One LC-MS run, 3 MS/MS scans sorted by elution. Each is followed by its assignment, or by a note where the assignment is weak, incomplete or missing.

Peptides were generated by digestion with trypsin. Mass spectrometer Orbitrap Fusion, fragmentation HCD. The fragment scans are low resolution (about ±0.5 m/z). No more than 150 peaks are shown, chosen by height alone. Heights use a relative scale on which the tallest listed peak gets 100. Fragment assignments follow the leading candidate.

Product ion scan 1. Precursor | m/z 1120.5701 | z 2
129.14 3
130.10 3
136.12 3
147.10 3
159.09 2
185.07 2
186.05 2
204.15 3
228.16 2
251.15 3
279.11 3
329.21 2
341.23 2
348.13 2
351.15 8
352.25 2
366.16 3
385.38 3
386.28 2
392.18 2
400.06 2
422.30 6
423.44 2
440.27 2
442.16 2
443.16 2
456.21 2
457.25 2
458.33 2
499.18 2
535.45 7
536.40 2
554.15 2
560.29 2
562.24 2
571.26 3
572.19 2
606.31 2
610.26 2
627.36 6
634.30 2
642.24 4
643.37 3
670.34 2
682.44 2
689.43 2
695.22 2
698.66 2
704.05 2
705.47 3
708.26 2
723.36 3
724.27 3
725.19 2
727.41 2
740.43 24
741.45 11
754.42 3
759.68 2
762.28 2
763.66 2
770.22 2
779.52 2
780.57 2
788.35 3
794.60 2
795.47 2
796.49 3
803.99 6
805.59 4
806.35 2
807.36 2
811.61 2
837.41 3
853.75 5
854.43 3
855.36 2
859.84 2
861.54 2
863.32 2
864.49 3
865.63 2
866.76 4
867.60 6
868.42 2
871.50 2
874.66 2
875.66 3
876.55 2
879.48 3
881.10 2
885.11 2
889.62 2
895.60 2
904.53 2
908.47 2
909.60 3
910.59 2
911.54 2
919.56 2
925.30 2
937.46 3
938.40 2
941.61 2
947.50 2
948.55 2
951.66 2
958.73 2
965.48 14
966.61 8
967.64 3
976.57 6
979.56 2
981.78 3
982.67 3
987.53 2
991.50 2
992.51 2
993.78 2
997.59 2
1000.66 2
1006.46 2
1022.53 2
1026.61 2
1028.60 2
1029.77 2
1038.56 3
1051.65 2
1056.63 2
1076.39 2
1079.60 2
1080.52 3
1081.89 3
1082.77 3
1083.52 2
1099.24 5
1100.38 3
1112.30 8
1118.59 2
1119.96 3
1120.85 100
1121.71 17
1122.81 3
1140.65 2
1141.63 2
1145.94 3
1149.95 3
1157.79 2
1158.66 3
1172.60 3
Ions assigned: 147.10: y1 | 204.15: y2 | 351.15: y3 | 422.30: y4 | 535.45: y5 | 705.47: y7 | 185.07: b1 | 627.36: b5 | 740.43: b6 | 837.41: b7 | 965.48: b9 | 129.14: y1-H2O | 366.16: b3-H2O | 610.26: b5-NH3 | 723.36: b6-NH3 | 947.50: b9-H2O | 948.55: b9-NH3 | 352.25: y3 M+1 | 423.44: y4 M+1 | 536.40: y5 M+1 | 741.45: b6 M+1 | 966.61: b9 M+1
Plausible peptides:
* (+27.99)-RQANELPGAPSQEEAVIAFGK (moderate)

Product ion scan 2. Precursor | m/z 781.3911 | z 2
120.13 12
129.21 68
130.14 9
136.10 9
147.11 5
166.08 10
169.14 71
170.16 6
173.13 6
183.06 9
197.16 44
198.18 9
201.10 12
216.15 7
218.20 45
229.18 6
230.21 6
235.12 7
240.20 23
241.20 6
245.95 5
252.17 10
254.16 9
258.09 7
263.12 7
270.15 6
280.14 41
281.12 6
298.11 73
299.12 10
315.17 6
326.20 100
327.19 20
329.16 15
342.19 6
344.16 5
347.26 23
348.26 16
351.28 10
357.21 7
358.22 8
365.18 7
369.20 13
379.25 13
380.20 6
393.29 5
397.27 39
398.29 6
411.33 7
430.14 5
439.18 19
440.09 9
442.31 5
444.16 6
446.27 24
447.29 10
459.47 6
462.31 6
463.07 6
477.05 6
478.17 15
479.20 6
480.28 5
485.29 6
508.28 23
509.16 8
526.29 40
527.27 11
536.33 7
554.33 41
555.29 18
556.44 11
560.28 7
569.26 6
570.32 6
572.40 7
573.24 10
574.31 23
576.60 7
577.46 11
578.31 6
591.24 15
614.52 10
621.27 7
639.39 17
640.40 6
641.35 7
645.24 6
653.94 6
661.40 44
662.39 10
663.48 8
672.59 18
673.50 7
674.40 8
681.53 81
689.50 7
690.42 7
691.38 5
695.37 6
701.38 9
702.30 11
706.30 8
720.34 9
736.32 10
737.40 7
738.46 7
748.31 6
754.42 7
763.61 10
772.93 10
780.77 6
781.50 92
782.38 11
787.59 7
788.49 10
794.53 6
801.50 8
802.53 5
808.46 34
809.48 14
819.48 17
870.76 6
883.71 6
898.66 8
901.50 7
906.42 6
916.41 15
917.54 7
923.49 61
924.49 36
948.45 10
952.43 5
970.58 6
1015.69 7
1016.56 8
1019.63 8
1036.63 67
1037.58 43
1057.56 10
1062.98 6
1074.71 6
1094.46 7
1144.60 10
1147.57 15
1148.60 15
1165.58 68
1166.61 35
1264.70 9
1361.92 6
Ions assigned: 218.20: y2 | 347.26: y3 | 446.27: y4 | 574.31: y5 | 661.40: y6 | 808.46: y7 | 923.49: y8 | 462.31: y8^2 | 1036.63: y9 | 1165.58: y10 | 1264.70: y11 | 681.53: y12^2 | 201.10: b2 | 298.11: b3 | 397.27: b4 | 526.29: b5 | 639.39: b6 | 754.42: b7 | 901.50: b8 | 906.42: y8-NH3 | 1019.63: y9-NH3 | 1147.57: y10-H2O | 1148.60: y10-NH3 | 183.06: b2-H2O | 280.14: b3-H2O | 379.25: b4-H2O | 508.28: b5-H2O | 621.27: b6-H2O | 736.32: b7-H2O | 970.58: b9-H2O | 173.13: a2 | 270.15: a3 | 369.20: a4 | 120.13: immonium F | 398.29: b4 M+1 | 447.29: y4 M+1 | 509.16: b5-H2O M+1 | 527.27: b5 M+1 | 640.40: b6 M+1 | 662.39: y6 M+1 | 809.48: y7 M+1 | 924.49: y8 M+1 | 1037.58: y9 M+1 | 1166.61: y10 M+1
Plausible peptides:
* (+27.99)-ATPVELDFSQVEKA (low)
* AT(+27.99)PVELDFSQVEKA (very low)

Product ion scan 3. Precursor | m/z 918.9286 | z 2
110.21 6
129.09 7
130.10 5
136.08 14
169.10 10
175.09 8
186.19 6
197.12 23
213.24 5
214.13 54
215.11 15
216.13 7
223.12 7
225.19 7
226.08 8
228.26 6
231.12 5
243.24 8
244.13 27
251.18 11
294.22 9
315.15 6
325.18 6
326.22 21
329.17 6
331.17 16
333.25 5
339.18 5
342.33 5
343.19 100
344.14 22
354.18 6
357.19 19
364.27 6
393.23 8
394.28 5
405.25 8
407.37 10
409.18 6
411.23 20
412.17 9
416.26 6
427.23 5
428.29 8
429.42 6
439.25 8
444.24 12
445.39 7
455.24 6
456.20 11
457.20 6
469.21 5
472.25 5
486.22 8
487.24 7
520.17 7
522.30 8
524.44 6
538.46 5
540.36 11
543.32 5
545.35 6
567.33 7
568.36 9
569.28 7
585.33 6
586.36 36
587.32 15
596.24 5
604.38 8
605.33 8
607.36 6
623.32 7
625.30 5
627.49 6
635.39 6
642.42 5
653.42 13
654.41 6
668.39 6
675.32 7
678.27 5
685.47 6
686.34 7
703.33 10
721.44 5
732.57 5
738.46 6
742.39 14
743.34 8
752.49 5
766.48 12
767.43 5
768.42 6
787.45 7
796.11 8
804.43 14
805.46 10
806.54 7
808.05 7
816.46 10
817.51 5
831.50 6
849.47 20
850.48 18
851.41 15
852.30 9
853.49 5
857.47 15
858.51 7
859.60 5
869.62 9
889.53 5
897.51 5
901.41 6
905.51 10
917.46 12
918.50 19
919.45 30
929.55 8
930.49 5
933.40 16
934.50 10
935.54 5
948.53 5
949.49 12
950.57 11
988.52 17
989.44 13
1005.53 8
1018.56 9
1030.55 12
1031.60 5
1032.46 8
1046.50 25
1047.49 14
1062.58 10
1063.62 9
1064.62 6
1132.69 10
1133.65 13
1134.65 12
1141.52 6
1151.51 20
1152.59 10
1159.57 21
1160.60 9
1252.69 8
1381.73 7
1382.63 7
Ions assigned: 223.12: y2 | 586.36: y5 | 685.47: y6 | 742.39: y7 | 857.47: y8 | 988.52: y9 | 1151.51: y10 | 1252.69: y11 | 1381.73: y12 | 869.62: y15^2 | 214.13: b2 | 343.19: b3 | 456.20: b4 | 585.33: b5 | 686.34: b6 | 849.47: b7 | 197.12: b2-NH3 | 325.18: b3-H2O | 326.22: b3-NH3 | 439.25: b4-NH3 | 567.33: b5-H2O | 668.39: b6-H2O | 831.50: b7-H2O | 186.19: a2 | 315.15: a3 | 428.29: a4 | 568.36: y5-H2O or b5-NH3 | 110.21: immonium H | 136.08: immonium Y | 587.32: y5 M+1 | 743.34: y7 M+1 | 858.51: y8 M+1 | 989.44: y9 M+1 | 1382.63: y12 M+1
Plausible peptides:
* VNEIETYMDGVHLICT (high)